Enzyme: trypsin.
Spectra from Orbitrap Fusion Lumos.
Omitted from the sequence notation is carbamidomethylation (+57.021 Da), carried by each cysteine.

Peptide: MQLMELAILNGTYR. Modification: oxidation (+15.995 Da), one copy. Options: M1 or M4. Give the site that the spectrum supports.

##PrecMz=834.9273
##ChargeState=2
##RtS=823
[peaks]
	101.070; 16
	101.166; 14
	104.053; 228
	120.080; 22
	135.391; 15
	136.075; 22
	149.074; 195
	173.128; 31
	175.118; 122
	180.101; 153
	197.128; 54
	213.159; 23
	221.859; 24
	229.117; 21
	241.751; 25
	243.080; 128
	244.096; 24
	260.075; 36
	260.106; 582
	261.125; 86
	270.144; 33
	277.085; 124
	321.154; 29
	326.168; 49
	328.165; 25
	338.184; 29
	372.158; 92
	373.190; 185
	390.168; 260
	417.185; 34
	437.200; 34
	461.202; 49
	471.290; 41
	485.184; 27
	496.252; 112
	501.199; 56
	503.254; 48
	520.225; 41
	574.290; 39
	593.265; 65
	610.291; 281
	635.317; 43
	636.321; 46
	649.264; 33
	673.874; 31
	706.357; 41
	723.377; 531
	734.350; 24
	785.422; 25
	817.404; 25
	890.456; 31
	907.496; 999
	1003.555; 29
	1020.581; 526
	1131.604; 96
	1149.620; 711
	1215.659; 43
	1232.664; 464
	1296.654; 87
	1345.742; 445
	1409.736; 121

The modification is located at M4, i.e. MQLM(+15.99)ELAILNGTYR. The ion evidence from b(2) at 260.106, b(3) at 373.190 and y(12) at 1409.736 matches a modified M4 and not a modification on M1.

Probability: 99%
Annotation:
101.070  immonium Q
104.053  immonium M
136.075  immonium Y
175.118  y(1)
243.080  b(2)-NH3
260.106  b(2)
261.125  LM(+15.99) internal
277.085  M(+15.99)E internal
321.154  y(2)-NH3
338.184  y(2)
372.158  LM(+15.99)E-H2O internal
373.190  b(3)
390.168  LM(+15.99)E internal
461.202  M(+15.99)ELA internal
496.252  y(4)
503.254  LM(+15.99)EL internal
520.225  b(4)
593.265  y(5)-NH3
610.291  y(5)
649.264  b(5)
706.357  y(6)-NH3
723.377  y(6)
907.496  y(8)
1003.555  y(9)-NH3
1020.581  y(9)
1131.604  y(10)-H2O
1149.620  y(10)
1232.664  y(11)-CH4SO
1296.654  y(11)
1345.742  y(12)-CH4SO
1409.736  y(12)